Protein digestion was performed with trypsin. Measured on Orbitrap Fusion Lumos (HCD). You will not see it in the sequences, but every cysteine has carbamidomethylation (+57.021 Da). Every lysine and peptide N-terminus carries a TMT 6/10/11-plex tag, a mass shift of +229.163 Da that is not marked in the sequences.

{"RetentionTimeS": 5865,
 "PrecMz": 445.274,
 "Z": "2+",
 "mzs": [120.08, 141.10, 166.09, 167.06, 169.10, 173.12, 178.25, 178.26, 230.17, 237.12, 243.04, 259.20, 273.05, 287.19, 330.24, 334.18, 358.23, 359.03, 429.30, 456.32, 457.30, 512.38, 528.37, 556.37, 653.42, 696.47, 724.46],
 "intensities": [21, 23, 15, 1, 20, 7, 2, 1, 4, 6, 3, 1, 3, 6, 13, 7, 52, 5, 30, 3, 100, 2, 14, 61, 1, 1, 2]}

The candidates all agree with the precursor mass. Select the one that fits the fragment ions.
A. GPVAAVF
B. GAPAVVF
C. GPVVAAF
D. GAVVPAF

Selected: D, GAVVPAF.

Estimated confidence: very high
Ion assignments:
| m/z | ion |
|---|---|
| 120.08 | Imm-F |
| 141.10 | int. PA-CO |
| 166.09 | y1 |
| 169.10 | int. PA |
| 230.17 | intact tag |
| 237.12 | y2 |
| 259.20 | a1 |
| 287.19 | b1 |
| 330.24 | a2 |
| 334.18 | y3 |
| 358.23 | b2 |
| 429.30 | a3 |
| 457.30 | b3 |
| 528.37 | a4 |
| 556.37 | b4 |
| 653.42 | b5 |
| 696.47 | a6 |
| 724.46 | b6 |